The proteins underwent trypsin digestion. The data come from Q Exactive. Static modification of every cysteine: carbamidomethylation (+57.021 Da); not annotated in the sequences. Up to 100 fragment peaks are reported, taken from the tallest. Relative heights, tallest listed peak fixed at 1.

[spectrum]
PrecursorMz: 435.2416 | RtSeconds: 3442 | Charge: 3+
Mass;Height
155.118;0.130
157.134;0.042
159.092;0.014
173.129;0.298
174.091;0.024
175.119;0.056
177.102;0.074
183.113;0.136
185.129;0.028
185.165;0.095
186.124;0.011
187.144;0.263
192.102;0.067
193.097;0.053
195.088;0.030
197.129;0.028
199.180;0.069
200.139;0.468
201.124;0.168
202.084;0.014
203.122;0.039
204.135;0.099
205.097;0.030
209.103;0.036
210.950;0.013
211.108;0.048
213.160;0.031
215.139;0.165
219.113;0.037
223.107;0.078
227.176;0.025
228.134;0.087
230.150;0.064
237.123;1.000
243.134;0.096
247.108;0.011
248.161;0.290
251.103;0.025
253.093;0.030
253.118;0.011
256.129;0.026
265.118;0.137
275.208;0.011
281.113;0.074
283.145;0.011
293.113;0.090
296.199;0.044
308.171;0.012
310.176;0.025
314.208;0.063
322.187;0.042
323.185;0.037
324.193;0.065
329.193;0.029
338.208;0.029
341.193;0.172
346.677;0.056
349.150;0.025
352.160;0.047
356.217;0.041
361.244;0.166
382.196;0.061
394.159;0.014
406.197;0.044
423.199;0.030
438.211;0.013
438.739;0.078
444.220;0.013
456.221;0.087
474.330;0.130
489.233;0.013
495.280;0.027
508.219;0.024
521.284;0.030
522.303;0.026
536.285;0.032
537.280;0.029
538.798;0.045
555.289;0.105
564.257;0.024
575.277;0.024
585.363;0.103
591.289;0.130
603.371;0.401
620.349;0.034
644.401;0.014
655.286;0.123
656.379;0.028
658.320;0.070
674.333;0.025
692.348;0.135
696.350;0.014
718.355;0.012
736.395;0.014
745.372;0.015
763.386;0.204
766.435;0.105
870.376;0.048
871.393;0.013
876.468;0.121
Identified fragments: y2-H2O (186.124) | a2 (200.139) | y2 (204.135) | b2-NH3 (211.108) | b2 (228.134) | int ISI-H2O (296.199) | int AHV (308.171) | int ISI (314.208) | int LAH (322.187) | y3-H2O (323.185) | y3 (341.193) | y6^2 (346.677) | int HVD (352.160) | y7^2 (382.196) | int AHVD (423.199) | y4-H2O (438.211) | y8^2 (438.739) | y4 (456.221) | y9^2 (495.280) | y5-H2O (537.280) | y10^2 (538.798) | y5 (555.289) | y6-H2O (674.333) | y6 (692.348) | y7-H2O (745.372) | y7 (763.386) | y8 (876.468)
Candidate peptides:
  NISILAHVDHGK 99%
Modified residues: none | Precursor mass error: -1.1 ppm | Bonds covered: 9 of 11 | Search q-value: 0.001 | Residues whose order the peaks leave open: N1-I2, G11-K12